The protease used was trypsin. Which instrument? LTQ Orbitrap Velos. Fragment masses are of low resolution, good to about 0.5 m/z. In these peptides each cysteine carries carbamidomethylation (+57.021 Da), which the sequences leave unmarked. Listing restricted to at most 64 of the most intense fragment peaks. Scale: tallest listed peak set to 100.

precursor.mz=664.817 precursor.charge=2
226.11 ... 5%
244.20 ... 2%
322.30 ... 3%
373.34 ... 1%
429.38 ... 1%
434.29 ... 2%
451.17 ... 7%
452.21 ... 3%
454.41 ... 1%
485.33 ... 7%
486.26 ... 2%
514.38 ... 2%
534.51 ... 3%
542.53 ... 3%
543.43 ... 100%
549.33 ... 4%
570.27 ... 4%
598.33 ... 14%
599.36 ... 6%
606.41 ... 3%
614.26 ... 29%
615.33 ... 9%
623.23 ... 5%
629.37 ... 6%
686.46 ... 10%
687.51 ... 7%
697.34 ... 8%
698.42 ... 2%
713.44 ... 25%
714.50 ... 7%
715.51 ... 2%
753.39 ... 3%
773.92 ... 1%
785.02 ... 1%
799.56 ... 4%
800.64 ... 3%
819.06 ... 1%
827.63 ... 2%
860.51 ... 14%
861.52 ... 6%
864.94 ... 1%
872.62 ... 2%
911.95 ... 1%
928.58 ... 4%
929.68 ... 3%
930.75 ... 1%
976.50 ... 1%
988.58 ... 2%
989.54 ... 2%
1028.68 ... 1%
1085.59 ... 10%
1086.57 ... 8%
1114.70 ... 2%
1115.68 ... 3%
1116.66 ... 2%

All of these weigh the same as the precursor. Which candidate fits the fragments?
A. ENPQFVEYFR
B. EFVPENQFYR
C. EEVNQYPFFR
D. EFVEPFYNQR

Candidate A. Looking at matched b and y ions, we get 10 for A, 1 for B, 4 for C and 1 for D.

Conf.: confident
Matched peaks:
ion	m/z
y2 +FR	322.30
y3 +Y	485.33
y4 +E	614.26
y5 +V	713.44
y6 +F	860.51
y8 +PQ	1085.59
y8(2+)	543.43
b2 +EN	244.20
b2-H2O	226.11
b4-H2O	451.17
b5-H2O	598.33
b6-H2O	697.34
b8-H2O	989.54
y3+i	486.26
y4+i	615.33
y5+i	714.50
y6+i	861.52
y8+i	1086.57